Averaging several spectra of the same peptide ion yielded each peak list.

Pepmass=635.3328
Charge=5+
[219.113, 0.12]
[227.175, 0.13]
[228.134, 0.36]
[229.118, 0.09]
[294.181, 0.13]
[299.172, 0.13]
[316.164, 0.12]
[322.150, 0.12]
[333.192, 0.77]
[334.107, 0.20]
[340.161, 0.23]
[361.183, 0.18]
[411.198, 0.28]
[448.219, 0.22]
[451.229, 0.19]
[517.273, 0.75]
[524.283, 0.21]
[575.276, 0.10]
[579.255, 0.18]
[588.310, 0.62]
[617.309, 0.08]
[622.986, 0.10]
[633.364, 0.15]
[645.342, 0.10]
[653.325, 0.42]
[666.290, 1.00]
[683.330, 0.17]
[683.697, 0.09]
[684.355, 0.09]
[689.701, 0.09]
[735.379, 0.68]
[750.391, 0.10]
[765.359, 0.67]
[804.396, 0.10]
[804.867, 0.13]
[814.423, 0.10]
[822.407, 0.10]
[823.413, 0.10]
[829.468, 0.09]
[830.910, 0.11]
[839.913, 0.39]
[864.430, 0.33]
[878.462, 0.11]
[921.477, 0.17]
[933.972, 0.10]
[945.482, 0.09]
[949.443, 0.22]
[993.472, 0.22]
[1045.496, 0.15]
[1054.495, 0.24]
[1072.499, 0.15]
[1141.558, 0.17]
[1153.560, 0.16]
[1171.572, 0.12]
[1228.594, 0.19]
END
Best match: TTHALEPSKPLAHDEKPITIEVVSMDWK 0.99
Mods: none
Molecular formula: C142H226N36O44S
Monoisotopic mass: 3171.6274 Da
Cleavages seen: 13 of 27
Organism: Escherichia coli
Order not fixed by the main ion series: T1-H3, P7-K16, P17-T19, W27-K28
Ions assigned: int. EV = 229.118; y_2-NH3 = 316.164; b_3-H2O = 322.150; y_2 = 333.192; int. SMD = 334.107; b_3 = 340.161; b_4 = 411.198; y_3 = 448.219; int. HALE = 451.229; b_5 = 524.283; y_4 = 579.255; b_6 = 653.325; y_5 = 666.290; b_19+++ = 689.701; y_6 = 765.359; y_7 = 864.430; b_16++ = 878.462; y_24+++ = 921.477; y_8 = 993.472

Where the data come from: Taxonomy: Escherichia coli. The data were collected using HCD fragmentation.